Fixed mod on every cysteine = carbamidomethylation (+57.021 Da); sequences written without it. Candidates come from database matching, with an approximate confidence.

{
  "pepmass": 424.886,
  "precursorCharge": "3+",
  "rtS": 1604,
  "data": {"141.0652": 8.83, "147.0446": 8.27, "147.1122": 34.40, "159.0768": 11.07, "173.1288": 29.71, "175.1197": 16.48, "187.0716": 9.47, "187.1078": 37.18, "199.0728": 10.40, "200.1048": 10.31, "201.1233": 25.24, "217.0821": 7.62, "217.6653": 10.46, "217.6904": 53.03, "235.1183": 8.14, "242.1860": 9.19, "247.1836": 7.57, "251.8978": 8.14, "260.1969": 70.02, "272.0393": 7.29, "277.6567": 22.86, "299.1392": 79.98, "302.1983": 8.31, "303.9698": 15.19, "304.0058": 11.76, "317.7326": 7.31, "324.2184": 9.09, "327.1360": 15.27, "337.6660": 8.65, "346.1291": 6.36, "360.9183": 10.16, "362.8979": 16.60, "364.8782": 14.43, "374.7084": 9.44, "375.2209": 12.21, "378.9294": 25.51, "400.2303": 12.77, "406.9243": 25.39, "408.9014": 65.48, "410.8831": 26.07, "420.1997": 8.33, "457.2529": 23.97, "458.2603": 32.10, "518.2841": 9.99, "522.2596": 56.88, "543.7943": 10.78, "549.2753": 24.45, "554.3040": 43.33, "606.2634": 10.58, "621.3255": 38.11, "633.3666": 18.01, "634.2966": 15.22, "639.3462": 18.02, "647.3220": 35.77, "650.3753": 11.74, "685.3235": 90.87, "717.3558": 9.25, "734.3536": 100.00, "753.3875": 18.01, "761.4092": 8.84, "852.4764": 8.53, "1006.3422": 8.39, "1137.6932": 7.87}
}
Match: GEPHANLPGPQR (prob. 0.90)
Modifications: none | Monoisotopic mass: 1271.6371 Da | Matched intensity: 12% | Bonds covered: 7 of 11 | Species: Danio rerio
Annotated peaks: 159.08 a(2); 175.12 y(1); 187.07 b(2); 277.66 y(5)++; 400.23 y(3); 457.25 y(4); 543.79 y(10)++; 554.30 y(5); 606.26 b(6); 852.48 y(8)

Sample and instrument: Origin (species): Danio rerio. Experimental condition: material: photoreceptor outer segments (retina); genotype: wild type sibling; time: adult, 5 months; extract: sucrose gradient enriched outer segments. The digesting enzyme was trypsin. Recorded with HCD fragmentation (instrument: Q Exactive HF).